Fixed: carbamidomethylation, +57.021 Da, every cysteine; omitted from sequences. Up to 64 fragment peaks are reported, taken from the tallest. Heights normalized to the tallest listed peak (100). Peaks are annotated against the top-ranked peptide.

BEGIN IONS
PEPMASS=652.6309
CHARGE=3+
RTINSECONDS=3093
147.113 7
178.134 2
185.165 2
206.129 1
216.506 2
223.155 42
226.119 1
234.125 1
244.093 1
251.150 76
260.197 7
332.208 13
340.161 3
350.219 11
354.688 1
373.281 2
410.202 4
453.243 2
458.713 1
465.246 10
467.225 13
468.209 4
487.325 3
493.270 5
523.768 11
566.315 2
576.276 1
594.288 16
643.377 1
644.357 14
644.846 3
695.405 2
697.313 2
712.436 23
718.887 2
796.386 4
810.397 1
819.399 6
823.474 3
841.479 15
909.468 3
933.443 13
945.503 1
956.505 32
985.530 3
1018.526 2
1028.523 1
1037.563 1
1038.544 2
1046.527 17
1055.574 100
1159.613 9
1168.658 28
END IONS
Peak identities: y(1) = 147.113; y(2) = 260.197; y(10)^2+ = 576.276
Proposed sequence: STETSADLQEAESAEM(+15.99)LK, 60%
Probably mixed in: HLVDEPQNLIK [z=2] - b(2) = 251.150; b(3) = 350.219; y(3) = 373.281; b(4) = 465.246; y(4) = 487.325; b(5) = 594.288; y(6) = 712.436; b(7) = 819.399; y(7) = 841.479; b(8) = 933.443; y(8) = 956.505; b(9) = 1046.527; y(9) = 1055.574; b(10) = 1159.613; y(10) = 1168.658

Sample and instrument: The biological source of the sample is Bos taurus. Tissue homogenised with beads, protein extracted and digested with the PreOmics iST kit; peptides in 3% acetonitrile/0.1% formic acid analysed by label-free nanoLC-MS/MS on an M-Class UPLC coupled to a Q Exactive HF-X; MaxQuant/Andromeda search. Sample details: material: hypothalamic arcuate nucleus. Proteins were subjected to digestion with trypsin. Ion dissociation was performed by HCD.